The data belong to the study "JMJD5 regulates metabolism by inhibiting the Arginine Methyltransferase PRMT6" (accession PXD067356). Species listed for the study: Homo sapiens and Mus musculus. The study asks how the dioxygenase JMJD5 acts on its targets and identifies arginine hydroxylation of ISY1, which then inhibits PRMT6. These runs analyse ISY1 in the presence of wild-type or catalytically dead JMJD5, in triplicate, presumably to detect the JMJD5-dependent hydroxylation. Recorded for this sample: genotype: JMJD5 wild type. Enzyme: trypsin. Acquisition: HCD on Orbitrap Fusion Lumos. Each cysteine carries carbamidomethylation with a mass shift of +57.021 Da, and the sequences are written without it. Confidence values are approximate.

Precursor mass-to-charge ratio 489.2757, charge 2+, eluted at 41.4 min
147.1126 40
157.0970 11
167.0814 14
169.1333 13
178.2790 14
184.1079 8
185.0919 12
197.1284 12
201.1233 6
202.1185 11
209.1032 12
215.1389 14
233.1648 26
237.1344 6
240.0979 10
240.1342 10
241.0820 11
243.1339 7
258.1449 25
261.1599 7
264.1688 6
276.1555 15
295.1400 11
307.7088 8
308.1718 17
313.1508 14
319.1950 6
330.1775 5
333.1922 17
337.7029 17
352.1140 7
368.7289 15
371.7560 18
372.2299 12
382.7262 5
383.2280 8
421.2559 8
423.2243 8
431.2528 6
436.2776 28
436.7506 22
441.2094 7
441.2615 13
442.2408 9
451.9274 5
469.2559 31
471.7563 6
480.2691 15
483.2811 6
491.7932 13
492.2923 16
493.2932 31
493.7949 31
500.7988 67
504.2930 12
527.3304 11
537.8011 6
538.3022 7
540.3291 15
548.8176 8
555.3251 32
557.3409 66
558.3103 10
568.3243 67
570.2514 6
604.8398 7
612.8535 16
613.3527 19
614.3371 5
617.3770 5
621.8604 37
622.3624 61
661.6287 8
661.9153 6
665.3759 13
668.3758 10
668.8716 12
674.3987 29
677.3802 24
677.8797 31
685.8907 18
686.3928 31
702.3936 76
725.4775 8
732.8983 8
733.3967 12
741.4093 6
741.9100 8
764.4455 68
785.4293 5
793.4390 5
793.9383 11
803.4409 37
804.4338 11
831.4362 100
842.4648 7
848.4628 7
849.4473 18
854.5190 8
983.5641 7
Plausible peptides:
1) GVRELFEK - very strong
Modified residues: none | Elemental formula: C44H72N12O13 | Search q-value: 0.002 | Observed mass: 976.537 Da | Specificity: one end was not made by the enzyme | Stretches of unproven order: G1-V2, R3-E4
Fragment ions:
mz,ion
147.1126,y1
276.1555,y2
423.2243,y3
157.0970,b2
442.2408,b4
555.3251,b5
702.3936,b6
831.4362,b7
258.1449,y2-H2O
803.4409,y6-H2O
538.3022,b5-NH3
527.3304,a5
674.3987,a6
480.2691,precursor-H2O++